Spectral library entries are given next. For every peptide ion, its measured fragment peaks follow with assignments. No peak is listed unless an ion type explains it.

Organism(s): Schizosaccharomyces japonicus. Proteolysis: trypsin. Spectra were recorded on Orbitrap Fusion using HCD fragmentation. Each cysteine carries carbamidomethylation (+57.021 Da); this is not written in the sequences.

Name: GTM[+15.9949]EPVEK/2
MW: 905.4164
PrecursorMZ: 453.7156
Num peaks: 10
129.102 35 y1-H2O
159.076 25 b2
276.156 30 y2
421.715 34 p-CH4SO^2
444.707 43 p-H2O^2
472.277 100 y4
583.309 51 y5-H2O
601.317 52 y5
684.353 34 y6-CH4SO
748.357 86 y6
Probability: 99%

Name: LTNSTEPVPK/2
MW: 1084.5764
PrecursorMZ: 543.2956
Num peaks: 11
187.144 24 a2
215.138 23 b2
244.166 46 y2
440.286 33 y4
569.324 10 y5
670.374 17 y6
757.407 52 y7
854.428 13 y8-NH3
871.452 100 y8
955.479 14 y9-NH3
972.503 26 y9
Probability: 99%